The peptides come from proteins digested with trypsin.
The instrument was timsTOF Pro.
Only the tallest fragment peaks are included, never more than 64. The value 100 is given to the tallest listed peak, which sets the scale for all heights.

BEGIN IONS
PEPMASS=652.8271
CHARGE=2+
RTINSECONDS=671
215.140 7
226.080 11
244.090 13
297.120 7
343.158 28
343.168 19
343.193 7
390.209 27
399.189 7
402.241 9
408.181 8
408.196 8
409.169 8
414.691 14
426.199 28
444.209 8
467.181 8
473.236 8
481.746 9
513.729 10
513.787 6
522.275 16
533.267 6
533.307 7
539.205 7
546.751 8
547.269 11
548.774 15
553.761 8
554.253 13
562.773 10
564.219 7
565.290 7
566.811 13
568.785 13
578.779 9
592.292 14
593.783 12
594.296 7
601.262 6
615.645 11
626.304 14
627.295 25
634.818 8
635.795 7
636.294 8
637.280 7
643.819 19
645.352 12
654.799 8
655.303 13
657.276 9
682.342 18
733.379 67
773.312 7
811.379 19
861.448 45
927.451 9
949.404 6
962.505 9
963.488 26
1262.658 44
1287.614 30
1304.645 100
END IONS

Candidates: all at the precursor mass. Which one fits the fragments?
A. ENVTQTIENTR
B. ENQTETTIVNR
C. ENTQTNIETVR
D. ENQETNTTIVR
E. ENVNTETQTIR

A: ENVTQTIENTR. How many b and y ions does each candidate match? 8 for A, 1 for B, 1 for C, 1 for D and 4 for E.

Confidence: 99%
Peaks accounted for: 1304.645 precursor; 733.379 y6; 861.448 y7; 426.199 b4-H2O; 343.158 b3; 390.209 y3; 643.819 precursor-H2O^2; 522.275 y9-H2O^2; 554.253 b5-H2O; 244.090 b2; 655.303 b6-H2O; 226.080 b2-H2O; 481.746 y8^2; 962.505 y8; 473.236 y8-NH3^2; 444.209 b4